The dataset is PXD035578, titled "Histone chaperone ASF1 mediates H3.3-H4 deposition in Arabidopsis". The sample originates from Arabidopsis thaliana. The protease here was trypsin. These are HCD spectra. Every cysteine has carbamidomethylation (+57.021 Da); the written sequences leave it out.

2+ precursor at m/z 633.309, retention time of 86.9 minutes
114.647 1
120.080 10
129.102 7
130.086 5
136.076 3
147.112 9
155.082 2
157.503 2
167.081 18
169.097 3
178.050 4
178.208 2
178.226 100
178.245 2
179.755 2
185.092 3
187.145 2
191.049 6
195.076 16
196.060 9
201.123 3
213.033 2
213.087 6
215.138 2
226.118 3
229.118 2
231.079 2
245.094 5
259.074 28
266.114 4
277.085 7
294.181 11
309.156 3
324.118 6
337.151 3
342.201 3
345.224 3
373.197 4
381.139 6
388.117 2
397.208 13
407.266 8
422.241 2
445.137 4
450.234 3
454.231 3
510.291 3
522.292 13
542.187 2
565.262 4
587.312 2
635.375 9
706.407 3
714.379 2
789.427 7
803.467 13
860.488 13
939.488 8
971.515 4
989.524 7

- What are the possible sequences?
  EM[+15.9949]EGPALDLFK (prob. 99%)

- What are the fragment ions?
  {"y1": 147.11, "y2": 294.18, "y3": 407.27, "y4": 522.29, "y5": 635.38, "y6": 706.41, "y7": 803.47, "y8": 860.49, "y9": 989.52, "b2": 277.09, "y1-H2O": 129.10, "y1-NH3": 130.09, "y9-H2O": 971.52, "b2-CH4SO": 213.09, "b2-H2O": 259.07, "b3-H2O": 388.12, "b4-H2O": 445.14, "b5-H2O": 542.19, "internal-GPA": 226.12, "internal-LDL": 342.20, "internal-PALD": 397.21, "internal-PALDL": 510.29, "imm F": 120.08}

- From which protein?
  Signal recognition particle subunit SRP68 (At5g61970, A0A654GEA1), residues 236 to 246 (not unique: other genes encoding it, 1).

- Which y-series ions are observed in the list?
  y1, y2, y3, y4, y5, y6, y7, y8 and y9.

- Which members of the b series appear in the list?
  b2.